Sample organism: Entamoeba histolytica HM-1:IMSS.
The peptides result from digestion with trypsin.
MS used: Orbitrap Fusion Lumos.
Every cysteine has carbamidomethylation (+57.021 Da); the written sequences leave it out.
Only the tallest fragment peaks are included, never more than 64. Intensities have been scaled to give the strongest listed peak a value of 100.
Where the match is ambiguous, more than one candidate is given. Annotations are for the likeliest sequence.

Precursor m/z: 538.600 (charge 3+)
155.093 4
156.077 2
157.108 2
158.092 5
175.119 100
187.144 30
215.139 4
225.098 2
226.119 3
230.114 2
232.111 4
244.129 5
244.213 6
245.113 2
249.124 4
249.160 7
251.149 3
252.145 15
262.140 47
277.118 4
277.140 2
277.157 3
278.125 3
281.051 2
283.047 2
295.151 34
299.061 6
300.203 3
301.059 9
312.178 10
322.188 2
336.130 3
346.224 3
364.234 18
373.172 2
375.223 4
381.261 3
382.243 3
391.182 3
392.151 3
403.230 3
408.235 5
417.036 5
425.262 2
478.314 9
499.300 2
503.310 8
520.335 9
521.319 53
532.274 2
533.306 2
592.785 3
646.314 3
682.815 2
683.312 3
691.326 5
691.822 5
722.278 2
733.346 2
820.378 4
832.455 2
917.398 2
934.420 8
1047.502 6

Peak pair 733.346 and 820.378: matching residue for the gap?
For a gap of 87.032, the match is serine (S), with residue mass 87.032.

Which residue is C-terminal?
Arginine (R).

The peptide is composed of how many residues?
A total of 14 residues.

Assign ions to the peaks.
157.108: y1-H2O
158.092: y1-NH3
175.119: y1
187.144: a2
215.139: b2
403.230: y3
532.274: y4
592.785: y10 2+
646.314: y5
691.326: y12-H2O 2+
691.822: y12-NH3 2+
733.346: y6
820.378: y7
917.398: y8-NH3
934.420: y8
1047.502: y9

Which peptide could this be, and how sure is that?
TLQSHLNSSNELDR (0.99)

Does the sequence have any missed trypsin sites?
There are none.

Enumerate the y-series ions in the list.
y1, y3, y4, y5, y6, y7, y8, y9 and y10.